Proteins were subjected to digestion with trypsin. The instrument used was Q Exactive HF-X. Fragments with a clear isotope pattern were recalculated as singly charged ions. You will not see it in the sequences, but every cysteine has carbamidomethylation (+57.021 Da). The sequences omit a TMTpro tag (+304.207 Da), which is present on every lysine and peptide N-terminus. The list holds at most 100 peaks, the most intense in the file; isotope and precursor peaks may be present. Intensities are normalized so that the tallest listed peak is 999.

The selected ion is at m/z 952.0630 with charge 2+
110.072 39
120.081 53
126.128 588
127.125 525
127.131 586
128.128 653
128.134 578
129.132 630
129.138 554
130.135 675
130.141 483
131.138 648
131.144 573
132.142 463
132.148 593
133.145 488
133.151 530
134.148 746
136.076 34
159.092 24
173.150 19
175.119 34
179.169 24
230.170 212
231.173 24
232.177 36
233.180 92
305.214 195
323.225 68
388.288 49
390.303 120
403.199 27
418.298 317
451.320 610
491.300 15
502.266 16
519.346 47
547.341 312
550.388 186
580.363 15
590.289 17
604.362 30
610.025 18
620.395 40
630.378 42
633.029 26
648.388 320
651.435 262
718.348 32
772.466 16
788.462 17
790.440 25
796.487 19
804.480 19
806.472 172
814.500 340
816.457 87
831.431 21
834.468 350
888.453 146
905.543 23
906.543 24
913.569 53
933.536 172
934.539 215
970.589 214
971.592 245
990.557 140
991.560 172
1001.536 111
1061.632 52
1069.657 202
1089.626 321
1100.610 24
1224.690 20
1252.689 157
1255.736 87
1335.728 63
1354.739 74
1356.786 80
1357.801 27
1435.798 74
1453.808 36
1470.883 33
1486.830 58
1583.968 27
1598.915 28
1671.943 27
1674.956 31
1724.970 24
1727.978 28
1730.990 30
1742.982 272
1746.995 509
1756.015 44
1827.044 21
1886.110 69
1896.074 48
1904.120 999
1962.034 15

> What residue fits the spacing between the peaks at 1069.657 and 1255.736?
A difference of 186.079 is observed; it matches tryptophan (W), residue mass 186.079.

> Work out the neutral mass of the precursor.
1902.111 Da, calculated as (m/z − 1.00728) × 2.

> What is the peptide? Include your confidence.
{"LETWVGVYTVK": 0.99}

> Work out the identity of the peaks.
  134.148 reporter
  130.135 reporter
  128.128 reporter
  131.138 reporter
  129.132 reporter
  451.320 y1
  132.148 reporter
  126.128 reporter
  127.131 reporter
  128.134 reporter
  131.144 reporter
  129.138 reporter
  133.151 reporter
  127.125 reporter
  133.145 reporter
  130.141 reporter
  132.142 reporter
  834.468 b4
  814.500 y4
  1089.626 b7
  648.388 b3
  418.298 b1
  547.341 b2
  651.435 y3
  971.592 y6 iso1
  970.589 y6
  1069.657 y7
  305.214 tag ion
  550.388 y2
  991.560 b6 iso1
  933.536 b5
  806.472 a4
  1252.689 b8
  990.557 b6
  390.303 a1
  816.457 b4-H2O
  1255.736 y8
  1356.786 y9
  1335.728 b9-H2O
  913.569 y5
  1061.632 a7
  519.346 a2
  630.378 b3-H2O
  620.395 a3
  136.076 imm Y
  906.543 a5 iso1
  159.092 imm W
  905.543 a5
  1224.690 a8
  796.487 y4-H2O

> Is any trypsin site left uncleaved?
None were missed.

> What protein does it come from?
Mammalian ependymin-related protein 1 (EPDR1, A0A9F2QWR8), residues 154 to 164.

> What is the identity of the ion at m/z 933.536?
The ion observed at m/z 933.536 is b5. It represents the first 5 residues (LETWV), charge 1+.

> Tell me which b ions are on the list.
b1, b2, b3, b4, b5, b6, b7 and b8.